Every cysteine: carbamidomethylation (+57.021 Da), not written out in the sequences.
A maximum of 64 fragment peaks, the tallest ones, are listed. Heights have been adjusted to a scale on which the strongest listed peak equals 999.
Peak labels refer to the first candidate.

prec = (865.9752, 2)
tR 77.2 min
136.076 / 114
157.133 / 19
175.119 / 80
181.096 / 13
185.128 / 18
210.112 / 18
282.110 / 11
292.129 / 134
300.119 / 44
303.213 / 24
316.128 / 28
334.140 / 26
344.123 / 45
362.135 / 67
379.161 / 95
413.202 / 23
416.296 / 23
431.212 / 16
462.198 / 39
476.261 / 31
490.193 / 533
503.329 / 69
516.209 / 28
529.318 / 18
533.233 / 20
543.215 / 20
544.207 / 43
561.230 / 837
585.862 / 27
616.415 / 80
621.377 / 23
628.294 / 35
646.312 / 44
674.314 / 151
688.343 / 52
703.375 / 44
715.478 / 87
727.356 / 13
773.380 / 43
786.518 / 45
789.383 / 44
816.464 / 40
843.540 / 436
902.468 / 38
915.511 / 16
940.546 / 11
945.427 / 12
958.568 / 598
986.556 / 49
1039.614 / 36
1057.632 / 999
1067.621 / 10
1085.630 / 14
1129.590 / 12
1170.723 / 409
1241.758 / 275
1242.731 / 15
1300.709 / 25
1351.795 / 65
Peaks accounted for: y10 at 1057.632; b5 at 561.230; y9 at 958.568; b4 at 490.193; y8 at 843.540; y11 at 1170.723; y12 at 1241.758; b6 at 674.314; YQ internal at 292.129; Y immonium at 136.076; SYQ internal at 379.161; y6 at 715.478; y1 at 175.119; y5 at 616.415; y4 at 503.329; b3 at 362.135; y13-18 at 1351.795; y7 at 786.518; b3-18 at 344.123; b5-17 at 544.207; b7 at 773.380; a4 at 462.198; y10-18 at 1039.614; y11^2 at 585.862; a3 at 334.140; y2 at 303.213; y3 at 416.296; y12^2 at 621.377; a5 at 533.233; b5-18 at 543.215; y10^2 at 529.318; b9 at 945.427; y9-18 at 940.546
Proposed peptide: (pyro)-QSYQAIVDGAVLSIKR [high]
Modifications: cyclisation to pyroglutamate on the N-terminus; Chemical formula: C77H127N21O24; Theoretical neutral mass: 1729.9363 Da; Precursor error: -0.3 ppm; Share of listed intensity explained: 89%; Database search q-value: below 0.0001; Protein match: Neutral ceramidase (SMACR_03841, A0A8S9A0L2); Location: 197-212; Protein's organism: Sordaria macrospora; Precursor neutral mass: 1729.936 Da
Probable second peptide in the scan: ALGGVLDSHGVDMNTNLLTPDGFPR, charge 3, m/z 866.10; its peaks: b2 at 185.128; y4 at 476.261; y6 at 688.343; y7 at 789.383; y8 at 902.468

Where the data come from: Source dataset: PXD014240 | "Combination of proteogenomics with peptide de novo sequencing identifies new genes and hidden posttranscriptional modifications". Organism(s): Sordaria macrospora. Sample details: strain: R19027 (wild type); genotype: wild type; genome: PRJNA391581; material: mycelium; time: 7 days; medium: BMM liquid medium; method: trypsin digestion, pH 8. Digestion was done with trypsin.